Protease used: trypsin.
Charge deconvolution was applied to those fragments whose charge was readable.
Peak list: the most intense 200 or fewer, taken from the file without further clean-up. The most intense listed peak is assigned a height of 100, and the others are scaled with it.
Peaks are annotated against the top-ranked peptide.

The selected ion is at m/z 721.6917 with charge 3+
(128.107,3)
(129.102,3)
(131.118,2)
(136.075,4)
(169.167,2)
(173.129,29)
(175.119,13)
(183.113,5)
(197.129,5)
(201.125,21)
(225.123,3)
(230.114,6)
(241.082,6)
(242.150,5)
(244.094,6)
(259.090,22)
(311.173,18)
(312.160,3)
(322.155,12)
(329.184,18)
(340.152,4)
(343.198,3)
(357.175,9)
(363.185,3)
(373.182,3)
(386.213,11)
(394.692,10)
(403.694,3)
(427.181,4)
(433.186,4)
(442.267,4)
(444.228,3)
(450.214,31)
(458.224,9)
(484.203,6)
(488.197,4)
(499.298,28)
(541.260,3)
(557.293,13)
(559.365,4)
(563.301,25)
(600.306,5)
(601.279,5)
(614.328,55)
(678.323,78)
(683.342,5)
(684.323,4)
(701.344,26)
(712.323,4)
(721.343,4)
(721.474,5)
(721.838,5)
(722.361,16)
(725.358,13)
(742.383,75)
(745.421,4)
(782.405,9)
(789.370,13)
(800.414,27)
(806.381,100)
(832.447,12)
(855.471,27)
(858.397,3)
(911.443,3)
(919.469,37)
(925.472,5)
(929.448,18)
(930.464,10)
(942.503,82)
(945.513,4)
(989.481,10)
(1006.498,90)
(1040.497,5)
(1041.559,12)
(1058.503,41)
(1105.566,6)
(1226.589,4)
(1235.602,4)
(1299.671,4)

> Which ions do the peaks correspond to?
175.119 (y1+ +R), 322.155 (y2+ +M(+15.99)), 450.214 (y3+ +Q), 563.301 (y4+ +I), 678.323 (y5+ +D), 806.381 (y6+ +Q), 403.694 (y6++), 919.469 (y7+ +L), 1006.498 (y8+ +S), 1105.566 (y9+ +V), 201.125 (b2+ +VT), 329.184 (b3+ +Q), 442.267 (b4+ +L), 557.293 (b5+ +D), 701.344 (b7+ +SG), 800.414 (b8+ +V), 929.448 (b9+ +E), 1058.503 (b10+ +E), 386.213 (y3-CH4SO+), 433.186 (y3-NH3+), 499.298 (y4-CH4SO+), 614.328 (y5-CH4SO+), 742.383 (y6-CH4SO+), 394.692 (y6-H2O++), 855.471 (y7-CH4SO+), 942.503 (y8-CH4SO+), 989.481 (y8-NH3+), 183.113 (b2-H2O+), 311.173 (b3-H2O+), 312.160 (b3-NH3+), 683.342 (b7-H2O+), 684.323 (b7-NH3+), 782.405 (b8-H2O+), 911.443 (b9-H2O+), 1040.497 (b10-H2O+), 1226.589 (b12-H2O+), 173.129 (a2+), 230.114 (internal TQ), 242.150 (internal QL), 244.094 (internal QD), 343.198 (internal TQL), 357.175 (internal QLD), 458.224 (internal TQLD)

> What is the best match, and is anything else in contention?
1) VTQLDSGVEEVSLQDIQM(+15.99)R	0.99

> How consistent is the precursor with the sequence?
The computed m/z is 721.6914; the error is therefore +0.3 ppm.

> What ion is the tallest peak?
m/z 806.381 is assigned as y6+, that is, the last 6 residues (QDIQMR), charge 1+.